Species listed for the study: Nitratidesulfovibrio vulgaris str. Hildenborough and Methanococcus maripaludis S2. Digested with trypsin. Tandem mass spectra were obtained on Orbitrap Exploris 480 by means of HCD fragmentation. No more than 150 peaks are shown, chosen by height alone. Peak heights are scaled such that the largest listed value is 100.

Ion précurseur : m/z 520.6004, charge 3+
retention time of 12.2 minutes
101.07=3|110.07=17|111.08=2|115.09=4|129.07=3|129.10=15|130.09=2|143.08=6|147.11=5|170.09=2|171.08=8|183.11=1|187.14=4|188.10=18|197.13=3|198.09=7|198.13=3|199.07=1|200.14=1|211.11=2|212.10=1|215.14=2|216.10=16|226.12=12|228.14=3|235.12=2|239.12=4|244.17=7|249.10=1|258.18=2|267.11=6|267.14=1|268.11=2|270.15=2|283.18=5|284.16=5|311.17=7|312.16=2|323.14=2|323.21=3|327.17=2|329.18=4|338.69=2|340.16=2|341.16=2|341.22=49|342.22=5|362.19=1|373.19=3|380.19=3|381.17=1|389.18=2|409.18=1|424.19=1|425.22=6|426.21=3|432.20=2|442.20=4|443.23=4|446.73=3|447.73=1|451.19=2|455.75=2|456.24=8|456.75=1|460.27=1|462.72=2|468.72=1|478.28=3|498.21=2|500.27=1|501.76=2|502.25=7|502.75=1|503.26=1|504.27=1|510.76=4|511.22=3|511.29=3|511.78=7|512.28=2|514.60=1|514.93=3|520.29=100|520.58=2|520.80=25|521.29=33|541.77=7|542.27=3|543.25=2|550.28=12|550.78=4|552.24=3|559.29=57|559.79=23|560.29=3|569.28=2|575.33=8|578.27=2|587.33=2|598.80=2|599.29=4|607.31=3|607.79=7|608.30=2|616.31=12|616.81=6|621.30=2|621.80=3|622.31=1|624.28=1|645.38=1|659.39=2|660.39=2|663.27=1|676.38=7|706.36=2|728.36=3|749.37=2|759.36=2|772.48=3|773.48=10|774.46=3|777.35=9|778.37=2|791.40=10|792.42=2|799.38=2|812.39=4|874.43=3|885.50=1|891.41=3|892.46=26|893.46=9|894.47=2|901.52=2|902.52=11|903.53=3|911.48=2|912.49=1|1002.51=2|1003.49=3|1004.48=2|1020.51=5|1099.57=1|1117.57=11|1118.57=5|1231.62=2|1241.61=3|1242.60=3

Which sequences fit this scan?
NTINPQTDTPHPPK 99%

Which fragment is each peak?
147.11: y1; 244.17: y2; 341.22: y3; 478.28: y4; 575.33: y5; 676.38: y6; 338.69: y6^2; 791.40: y7; 892.46: y8; 446.73: y8^2; 1020.51: y9; 510.76: y9^2; 1117.57: y10; 559.29: y10^2; 1231.62: y11; 616.31: y11^2; 216.10: b2; 329.18: b3; 443.23: b4; 129.10: y1-H2O; 130.09: y1-NH3; 323.21: y3-H2O; 1002.51: y9-H2O; 1003.49: y9-NH3; 501.76: y9-H2O^2; 502.25: y9-NH3^2; 550.28: y10-H2O^2; 607.31: y11-H2O^2; 607.79: y11-NH3^2; 198.09: b2-H2O; 199.07: b2-NH3; 311.17: b3-H2O; 312.16: b3-NH3; 425.22: b4-H2O; 188.10: a2; 514.60: prec-H2O^3; 514.93: prec-NH3^3; 187.14: int. TI-CO; 197.13: int. TI-H2O; 198.13: int. PQ-CO; 200.14: int. IN-CO; 212.10: int. NP; 215.14: int. TI; 226.12: int. PQ; 228.14: int. IN; 235.12: int. PH; 327.17: int. PQT; 340.16: int. NPQ; 442.20: int. PQTD; 451.19: int. DTPH; 543.25: int. PQTDT; 101.07: imm Q; 110.07: imm H; 111.08: imm H isotope; 342.22: y3 isotope; 502.75: y9-NH3^2 isotope; 503.26: y9-NH3^2 2nd isotope; 550.78: y10-H2O^2 isotope; 559.79: y10^2 isotope; 560.29: y10^2 2nd isotope; 608.30: y11-NH3^2 isotope; 616.81: y11^2 isotope; 792.42: y7 isotope; 893.46: y8 isotope; 894.47: y8 2nd isotope; 1118.57: y10 isotope

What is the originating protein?
Ribosome maturation protein SDO1 (MMP0250, Q6M0M0, Methanococcus maripaludis), residues 110 to 123.

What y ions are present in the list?
y1, y2, y3, y4, y5, y6, y7, y8, y9, y10 and y11.